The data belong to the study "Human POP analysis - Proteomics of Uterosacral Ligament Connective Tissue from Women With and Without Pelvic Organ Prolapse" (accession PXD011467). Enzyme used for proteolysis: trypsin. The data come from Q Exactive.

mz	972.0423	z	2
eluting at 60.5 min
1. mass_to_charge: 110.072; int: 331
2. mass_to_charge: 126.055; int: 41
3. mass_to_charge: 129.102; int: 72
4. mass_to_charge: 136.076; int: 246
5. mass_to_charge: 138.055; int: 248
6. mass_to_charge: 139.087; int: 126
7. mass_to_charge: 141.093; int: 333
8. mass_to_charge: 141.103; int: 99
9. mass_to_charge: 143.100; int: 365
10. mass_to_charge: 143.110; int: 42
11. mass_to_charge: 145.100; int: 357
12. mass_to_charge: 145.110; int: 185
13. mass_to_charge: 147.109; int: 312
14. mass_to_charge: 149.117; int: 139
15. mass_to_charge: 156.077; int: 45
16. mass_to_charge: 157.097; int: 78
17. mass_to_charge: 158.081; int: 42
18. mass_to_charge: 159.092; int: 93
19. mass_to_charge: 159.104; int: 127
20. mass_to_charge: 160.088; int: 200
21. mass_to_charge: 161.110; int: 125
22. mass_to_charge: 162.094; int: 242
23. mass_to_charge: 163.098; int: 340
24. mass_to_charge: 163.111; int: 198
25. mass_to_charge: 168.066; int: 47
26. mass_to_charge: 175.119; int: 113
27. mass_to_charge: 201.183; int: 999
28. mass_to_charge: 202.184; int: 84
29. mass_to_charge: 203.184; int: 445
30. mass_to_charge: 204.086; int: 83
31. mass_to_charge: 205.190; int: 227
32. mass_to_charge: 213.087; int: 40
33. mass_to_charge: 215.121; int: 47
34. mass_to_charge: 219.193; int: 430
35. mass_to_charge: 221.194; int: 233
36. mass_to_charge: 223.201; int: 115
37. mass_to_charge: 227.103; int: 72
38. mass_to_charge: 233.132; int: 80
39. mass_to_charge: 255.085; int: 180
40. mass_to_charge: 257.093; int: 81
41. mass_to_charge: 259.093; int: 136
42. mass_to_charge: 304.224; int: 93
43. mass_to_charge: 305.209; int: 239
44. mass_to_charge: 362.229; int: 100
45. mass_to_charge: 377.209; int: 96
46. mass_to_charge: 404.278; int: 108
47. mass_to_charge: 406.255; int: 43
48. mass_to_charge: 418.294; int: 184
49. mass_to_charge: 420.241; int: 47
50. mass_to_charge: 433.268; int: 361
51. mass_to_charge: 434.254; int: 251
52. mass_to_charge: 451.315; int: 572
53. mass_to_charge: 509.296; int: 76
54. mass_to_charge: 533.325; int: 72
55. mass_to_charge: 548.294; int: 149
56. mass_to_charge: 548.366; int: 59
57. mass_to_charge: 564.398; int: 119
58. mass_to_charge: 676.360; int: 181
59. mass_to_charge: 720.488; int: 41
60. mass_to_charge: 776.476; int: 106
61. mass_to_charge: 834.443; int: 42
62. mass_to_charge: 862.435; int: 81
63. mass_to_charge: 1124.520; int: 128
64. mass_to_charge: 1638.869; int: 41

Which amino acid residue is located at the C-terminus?
Lysine [K].

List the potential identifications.
[+304.2054]-ENQWFDVGVIK[+304.2054] (prob. 0.99)

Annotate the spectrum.
451.32 -> y1; 564.40 -> y2; 720.49 -> y4; 434.25 -> b1; 548.29 -> b2; 676.36 -> b3; 862.44 -> b4; 1124.52 -> b6; 406.26 -> a1; 159.09 -> imm W; 305.21 -> whole tag